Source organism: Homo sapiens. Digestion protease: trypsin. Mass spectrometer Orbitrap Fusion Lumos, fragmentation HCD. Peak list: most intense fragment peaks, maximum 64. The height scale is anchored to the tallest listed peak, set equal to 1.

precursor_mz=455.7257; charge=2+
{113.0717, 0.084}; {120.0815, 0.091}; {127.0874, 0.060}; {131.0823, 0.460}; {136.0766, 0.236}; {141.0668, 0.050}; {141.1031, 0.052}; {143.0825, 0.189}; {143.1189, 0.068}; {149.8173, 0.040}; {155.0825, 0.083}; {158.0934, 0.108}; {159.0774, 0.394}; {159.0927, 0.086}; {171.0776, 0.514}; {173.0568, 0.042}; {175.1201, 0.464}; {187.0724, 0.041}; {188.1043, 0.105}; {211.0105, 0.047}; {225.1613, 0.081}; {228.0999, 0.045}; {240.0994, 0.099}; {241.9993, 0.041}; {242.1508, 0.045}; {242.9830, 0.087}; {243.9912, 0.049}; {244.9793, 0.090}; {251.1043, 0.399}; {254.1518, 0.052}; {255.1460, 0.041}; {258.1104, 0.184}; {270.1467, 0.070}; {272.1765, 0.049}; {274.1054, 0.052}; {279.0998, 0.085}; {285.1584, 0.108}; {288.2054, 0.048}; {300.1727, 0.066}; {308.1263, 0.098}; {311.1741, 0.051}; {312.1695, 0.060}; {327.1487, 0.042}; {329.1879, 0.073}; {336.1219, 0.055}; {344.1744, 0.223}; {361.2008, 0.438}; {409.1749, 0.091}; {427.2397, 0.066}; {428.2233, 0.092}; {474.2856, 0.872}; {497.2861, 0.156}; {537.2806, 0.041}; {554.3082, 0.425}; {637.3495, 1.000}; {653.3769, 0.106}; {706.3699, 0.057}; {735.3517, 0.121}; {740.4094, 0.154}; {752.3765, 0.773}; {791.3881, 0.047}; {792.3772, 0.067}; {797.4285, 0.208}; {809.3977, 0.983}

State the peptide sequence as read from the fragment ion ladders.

Precursor m/z 455.7257 at 2+ works out to 909.437 Da neutral mass.

y ladder from the C-terminus, baseline water + proton = 19.018:
y1 175.1201: +156.1023 = R
y2 361.2008: +186.0807 = W
y3 474.2856: +113.0848 = L/I
y4 637.3495: +163.0639 = Y
y5 752.3765: +115.0270 = D
y6 809.3977: +57.0212 = G
MH+ minus the last y ion: 101.05 = T

Stepping through the b ions from the N-terminus, beginning from a proton (1.007):
b2 159.0774: +158.0701 = perhaps A + S, or G + T (order unknown)
b3 274.1054: +115.0280 = D

TGDYLWR, calculated mass 909.434 Da, is the peptide that was matched. The steps do not tell L from I, so the letters chosen there are not shown by the ladders.

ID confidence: 0.99
Fragment ions: 637.3495 [y4]; 809.3977 [y6]; 474.2856 [y3]; 752.3765 [y5]; 175.1201 [y1]; 131.0823 [a2]; 361.2008 [y2]; 251.1043 [internal DY-CO]; 159.0774 [b2]; 136.0766 [imm Y]; 344.1744 [y2-NH3]; 735.3517 [y5-NH3]; 158.0934 [y1-NH3]; 159.0927 [imm W]; 279.0998 [internal DY]; 792.3772 [y6-NH3]; 300.1727 [internal LW]; 336.1219 [internal GDY]; 274.1054 [b3]; 141.0668 [b2-H2O]; 272.1765 [internal LW-CO]; 791.3881 [y6-H2O]; 173.0568 [internal GD]